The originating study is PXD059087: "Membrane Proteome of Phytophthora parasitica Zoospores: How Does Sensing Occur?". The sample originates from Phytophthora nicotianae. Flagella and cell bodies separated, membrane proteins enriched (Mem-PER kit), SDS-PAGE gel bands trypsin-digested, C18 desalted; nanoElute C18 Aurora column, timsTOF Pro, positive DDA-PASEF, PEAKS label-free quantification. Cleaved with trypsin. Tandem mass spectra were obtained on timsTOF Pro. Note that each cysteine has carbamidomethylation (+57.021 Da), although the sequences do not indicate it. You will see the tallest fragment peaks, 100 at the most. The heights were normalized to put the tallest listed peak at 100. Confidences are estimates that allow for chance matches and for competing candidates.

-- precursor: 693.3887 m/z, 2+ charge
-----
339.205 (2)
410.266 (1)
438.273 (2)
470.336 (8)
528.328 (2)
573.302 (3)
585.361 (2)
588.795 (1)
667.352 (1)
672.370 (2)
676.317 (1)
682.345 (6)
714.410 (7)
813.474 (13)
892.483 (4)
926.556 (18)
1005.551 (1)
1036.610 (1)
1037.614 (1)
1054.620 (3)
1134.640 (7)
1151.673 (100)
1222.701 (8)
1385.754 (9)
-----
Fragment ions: 470.336 is y(4) | 585.361 is y(5) +D | 714.410 is y(6) +E | 813.474 is y(7) +V | 926.556 is y(8) +L | 1054.620 is y(9) +Q | 1151.673 is y(10) +P | 1222.701 is y(11) +A | 573.302 is b(5) | 672.370 is b(6) +V | 1036.610 is y(9)-H2O | 1134.640 is y(10)-NH3 | 339.205 is internal-PQL | 438.273 is internal-PQLV | 682.345 is internal-PQLVED | 1037.614 is y(9)-H2O+i
Candidate: YAPQLVEDPLIK
Confidence: confident
Modified residues: none
Formula: C65H104N14O19
Calculated mass: 1384.7602 Da
Error: +1.9 ppm
Matched intensity: 90%
Neutral mass: 1384.763 Da
Order taken from the database: P9-K12